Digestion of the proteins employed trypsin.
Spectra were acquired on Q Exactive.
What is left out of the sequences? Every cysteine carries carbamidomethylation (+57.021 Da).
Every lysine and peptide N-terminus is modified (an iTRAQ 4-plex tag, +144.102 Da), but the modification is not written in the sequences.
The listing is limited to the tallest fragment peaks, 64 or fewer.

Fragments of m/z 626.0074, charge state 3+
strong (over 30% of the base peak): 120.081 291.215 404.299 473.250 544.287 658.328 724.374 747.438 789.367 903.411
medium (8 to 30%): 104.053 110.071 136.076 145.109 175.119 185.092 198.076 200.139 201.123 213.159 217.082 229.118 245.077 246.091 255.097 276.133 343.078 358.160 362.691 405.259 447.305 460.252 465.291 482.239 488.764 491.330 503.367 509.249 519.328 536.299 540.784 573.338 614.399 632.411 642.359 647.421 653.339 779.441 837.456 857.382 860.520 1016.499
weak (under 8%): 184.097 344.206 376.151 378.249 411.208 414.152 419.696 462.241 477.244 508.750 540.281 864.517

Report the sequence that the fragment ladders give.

The precursor ion at m/z 626.0074 carries charge 3+, so its neutral mass is 1875.000 Da.

Here is the y series, read from the C-terminus and starting from water plus a proton (19.018):
y1 291.215: +272.197 = K(+144.10)
y2 404.299: +113.084 = L/I
y3 503.367: +99.068 = V
y4 632.411: +129.044 = E
y5 747.438: +115.027 = D
y6 860.520: +113.082 = L/I
From the end of the y ladder to the whole peptide (MH+): 1015.49 = an unread stretch

b ladder (N-terminus first), start = proton (1.007):
b2 344.206: +343.199 = perhaps A + Q, after taking off the terminal +144.10 (order unknown)
b3 473.250: +129.044 = E
b4 544.287: +71.037 = A
b5 658.328: +114.041 = N
b6 789.367: +131.039 = M
b7 903.411: +114.044 = N
b8 1016.499: +113.088 = L/I

Partial sequence: [gap 343.199]EANMNLLDEVLK. Read L as L or I.

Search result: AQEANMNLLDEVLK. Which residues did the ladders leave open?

(+144.10)-AQ accounts for the 343.199 gap (calc. 343.198).
Total: 1875.002 Da calculated, 1875.000 Da from the precursor.

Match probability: 0.99
Peaks accounted for: 104.053 = Imm-M, 145.109 = whole tag, 201.123 = int(LD-CO), 213.159 = int(VL), 217.082 = int(DE-CO), 229.118 = int(LD), 245.077 = int(DE), 246.091 = int(NM), 291.215 = y1, 344.206 = b2, 358.160 = int(LDE), 404.299 = y2, 473.250 = b3, 503.367 = y3, 544.287 = b4, 614.399 = y4-H2O, 632.411 = y4, 658.328 = b5, 747.438 = y5, 789.367 = b6, 860.520 = y6, 903.411 = b7, 1016.499 = b8